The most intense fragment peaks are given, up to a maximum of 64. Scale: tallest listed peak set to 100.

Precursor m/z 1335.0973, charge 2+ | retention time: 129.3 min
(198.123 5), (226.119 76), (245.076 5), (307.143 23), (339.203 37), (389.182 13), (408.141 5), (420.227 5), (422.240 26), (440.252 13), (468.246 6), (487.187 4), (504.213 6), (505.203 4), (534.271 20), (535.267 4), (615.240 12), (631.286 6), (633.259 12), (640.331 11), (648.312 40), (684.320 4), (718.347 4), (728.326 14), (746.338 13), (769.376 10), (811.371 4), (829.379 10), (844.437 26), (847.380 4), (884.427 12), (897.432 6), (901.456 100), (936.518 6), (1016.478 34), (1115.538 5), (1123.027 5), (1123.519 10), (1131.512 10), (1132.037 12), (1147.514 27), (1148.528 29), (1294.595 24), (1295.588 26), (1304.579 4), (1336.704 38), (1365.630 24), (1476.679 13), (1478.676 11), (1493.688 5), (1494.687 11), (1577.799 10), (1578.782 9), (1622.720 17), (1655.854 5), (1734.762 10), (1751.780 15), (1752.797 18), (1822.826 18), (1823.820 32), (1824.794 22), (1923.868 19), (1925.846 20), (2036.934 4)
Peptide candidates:
  EDYPQLTAEEQAFMDGPVNNLC(cam)K 99%
Modified residues: carbamidomethylation on C22; Theoretical neutral mass: 2668.1785 Da; Intensity explained: 76%; Protein: Acyl-coenzyme A dehydrogenase (B9G79_08260, A0A1Z3N7Y6); Residues: 127-149; Stretches of unproven order: E1-D2, P17-V18, C22-K23
Fragment assignments: 901.456 = y8+, 226.119 = int(PQ), 648.312 = y5+, 339.203 = int(PQL), 1016.478 = y9+, 1823.820 = y16+ isotope, 1147.514 = y10+, 1295.588 = y11+ isotope, 844.437 = y7+, 1365.630 = y12+, 1294.595 = y11+, 307.143 = y2+, 534.271 = y4+, 1923.868 = y17+, 1752.797 = y15+ isotope, 1822.826 = y16+, 1622.720 = y14+, 1751.780 = y15+, 728.326 = b6-H2O+, 746.338 = b6+, 440.252 = int(PQLT), 1476.679 = y13-NH3+, 389.182 = int(YPQ), 615.240 = b5-H2O+, 633.259 = b5+, 884.427 = y8-NH3+, 640.331 = int(PQLTAE), 829.379 = b7-H2O+, 1123.519 = y20-NH3++ isotope, 1734.762 = y15-NH3+, 1131.512 = y20++, 631.286 = y5-NH3+, 420.227 = y3+, 245.076 = b2+, 408.141 = b3+, 1123.027 = y20-NH3++, 198.123 = int(PQ-CO), 1493.688 = y13+, 505.203 = b4+, 847.380 = b7+, 2036.934 = y18+, 1304.579 = b11+, 487.187 = b4-H2O+

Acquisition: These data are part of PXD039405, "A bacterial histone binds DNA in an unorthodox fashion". Sample conditions: organism: Bdellovibrio bacteriovorus; material: cells; extract: whole cell extract; method: Q Exactive, HCD, 120 min gradient. enzyme=trypsin. Fragmented using HCD.